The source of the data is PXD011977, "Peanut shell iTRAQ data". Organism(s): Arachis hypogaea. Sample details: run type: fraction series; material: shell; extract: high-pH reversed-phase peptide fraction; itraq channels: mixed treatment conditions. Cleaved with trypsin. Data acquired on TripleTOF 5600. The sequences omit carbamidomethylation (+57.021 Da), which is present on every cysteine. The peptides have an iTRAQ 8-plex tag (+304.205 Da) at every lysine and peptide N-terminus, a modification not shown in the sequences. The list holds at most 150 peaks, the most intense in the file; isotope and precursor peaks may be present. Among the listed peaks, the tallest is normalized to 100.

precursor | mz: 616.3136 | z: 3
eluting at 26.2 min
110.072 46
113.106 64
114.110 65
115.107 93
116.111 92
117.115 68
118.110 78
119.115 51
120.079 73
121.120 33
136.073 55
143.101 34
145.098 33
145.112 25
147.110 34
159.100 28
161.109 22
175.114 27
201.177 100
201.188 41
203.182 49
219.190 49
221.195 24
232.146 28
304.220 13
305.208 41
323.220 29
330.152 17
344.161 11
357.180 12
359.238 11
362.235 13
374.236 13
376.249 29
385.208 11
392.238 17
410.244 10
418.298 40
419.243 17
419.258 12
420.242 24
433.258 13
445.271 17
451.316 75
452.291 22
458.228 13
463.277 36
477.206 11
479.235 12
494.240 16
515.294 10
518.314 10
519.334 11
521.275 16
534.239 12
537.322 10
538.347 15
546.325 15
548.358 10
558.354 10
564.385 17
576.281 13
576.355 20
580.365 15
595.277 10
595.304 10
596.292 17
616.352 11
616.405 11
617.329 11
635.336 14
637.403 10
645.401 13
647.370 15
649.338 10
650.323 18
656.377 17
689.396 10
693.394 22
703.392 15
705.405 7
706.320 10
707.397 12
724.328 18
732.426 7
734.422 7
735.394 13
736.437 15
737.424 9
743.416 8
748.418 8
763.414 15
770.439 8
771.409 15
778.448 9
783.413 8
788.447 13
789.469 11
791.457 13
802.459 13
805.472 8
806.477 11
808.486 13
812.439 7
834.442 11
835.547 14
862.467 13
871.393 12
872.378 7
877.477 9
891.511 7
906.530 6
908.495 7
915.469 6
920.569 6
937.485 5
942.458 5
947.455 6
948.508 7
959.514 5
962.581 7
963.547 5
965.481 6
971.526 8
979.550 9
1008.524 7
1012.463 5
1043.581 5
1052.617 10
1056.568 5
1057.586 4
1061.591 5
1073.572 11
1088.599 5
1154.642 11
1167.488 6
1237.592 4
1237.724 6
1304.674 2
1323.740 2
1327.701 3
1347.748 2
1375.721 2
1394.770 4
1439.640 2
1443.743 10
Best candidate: ASLSAGNAFETFDGR
Confidence: 90%
Calculated mass: 1845.9164 Da | Precursor error: +1.4 ppm | Explained intensity: 29% | Observed mass: 1845.919 Da
Fragment assignments:
reporter	113.106
reporter	114.110
reporter	115.107
reporter	116.111
reporter	117.115
reporter	118.110
reporter	119.115
reporter	121.120
b1	376.249
b2-H2O	445.271
b2	463.277
y4-NH3	477.206
y4	494.240
b3-H2O	558.354
b3	576.355
y5	595.277
y6-H2O	706.320
y6	724.328
b5	734.422
b6	791.457
y7	871.393
b8-NH3	959.514
y11-NH3	1167.488